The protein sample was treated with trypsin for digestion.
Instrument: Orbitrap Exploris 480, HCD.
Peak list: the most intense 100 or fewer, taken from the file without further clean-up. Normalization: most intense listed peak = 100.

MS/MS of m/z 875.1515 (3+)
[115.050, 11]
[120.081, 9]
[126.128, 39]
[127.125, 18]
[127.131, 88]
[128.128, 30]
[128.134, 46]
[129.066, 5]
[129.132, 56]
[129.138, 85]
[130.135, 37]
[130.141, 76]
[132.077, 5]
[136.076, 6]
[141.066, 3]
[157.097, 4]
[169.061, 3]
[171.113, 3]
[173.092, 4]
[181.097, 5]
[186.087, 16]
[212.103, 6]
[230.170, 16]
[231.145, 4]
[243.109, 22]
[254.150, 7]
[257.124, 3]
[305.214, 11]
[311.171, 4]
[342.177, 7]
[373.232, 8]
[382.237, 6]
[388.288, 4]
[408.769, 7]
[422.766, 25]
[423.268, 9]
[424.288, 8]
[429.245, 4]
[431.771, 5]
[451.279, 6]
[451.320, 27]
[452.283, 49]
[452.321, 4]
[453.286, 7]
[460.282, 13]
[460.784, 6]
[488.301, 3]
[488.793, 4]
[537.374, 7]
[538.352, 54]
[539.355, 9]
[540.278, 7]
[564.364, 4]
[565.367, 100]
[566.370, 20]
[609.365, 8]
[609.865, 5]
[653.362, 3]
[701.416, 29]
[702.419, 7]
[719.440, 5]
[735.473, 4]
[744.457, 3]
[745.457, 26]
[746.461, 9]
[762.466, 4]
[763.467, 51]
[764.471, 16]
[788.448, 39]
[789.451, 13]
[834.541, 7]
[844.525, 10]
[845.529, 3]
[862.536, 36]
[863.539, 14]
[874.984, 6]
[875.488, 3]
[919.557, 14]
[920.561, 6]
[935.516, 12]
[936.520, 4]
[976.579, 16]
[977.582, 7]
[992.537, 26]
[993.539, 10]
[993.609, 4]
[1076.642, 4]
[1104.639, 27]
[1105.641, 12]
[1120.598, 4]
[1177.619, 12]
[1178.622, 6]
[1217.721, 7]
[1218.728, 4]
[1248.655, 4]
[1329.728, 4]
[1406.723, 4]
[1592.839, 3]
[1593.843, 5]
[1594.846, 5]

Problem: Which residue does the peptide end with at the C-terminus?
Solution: Lysine, symbol K.

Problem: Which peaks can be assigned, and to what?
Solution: int GG (115.050), immonium F (120.081), tag reporter (126.128), tag reporter (127.125), tag reporter (127.131), tag reporter (128.128), tag reporter (128.134), int AG (129.066), tag reporter (129.132), tag reporter (129.138), tag reporter (130.135), tag reporter (130.141), immonium Y (136.076), int VG (157.097), int LG (171.113), int TA (173.092), int GQ (186.087), int GGQ (243.109), int AGQ (257.124), tag ion (305.214), int VGGQ (342.177), a1 (424.288), y1 (451.320), b1 (452.283), y1+i (452.321), b1+i (453.286), a2 (537.374), y2 (538.352), y2+i (539.355), int PTVGGQ (540.278), b2 (565.367), b2+i (566.370), y3 (701.416), y3+i (702.419), a4 (735.473), b4-H2O (745.457), b4-H2O+i (746.461), b4 (763.467), b4+i (764.471), y4 (788.448), y4+i (789.451), a5 (834.541), b5-H2O (844.525), b5-H2O+i (845.529), b5 (862.536), b5+i (863.539), b6 (919.557), b6+i (920.561), y5 (935.516), y5+i (936.520), b7 (976.579), b7+i (977.582), y6 (992.537), y6+i (993.539), a8 (1076.642), b8 (1104.639), b8+i (1105.641), y7 (1120.598), y8 (1177.619), y8+i (1178.622), b9 (1217.721), b9+i (1218.728), y9 (1248.655), y11 (1406.723)

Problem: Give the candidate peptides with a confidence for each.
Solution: [+304.2071]-FLPTVGGQLGTAGQGFSYSK[+304.2071]
Match probability: 0.99
Lower-ranked matches: none close

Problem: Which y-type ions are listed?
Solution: y1, y2, y3, y4, y5, y6, y7, y8, y9 and y11.

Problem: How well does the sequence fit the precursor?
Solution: m/z (calc) = 875.1507; error = +0.9 ppm.

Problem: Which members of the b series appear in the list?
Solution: b1, b2, b4, b5, b6, b7, b8 and b9.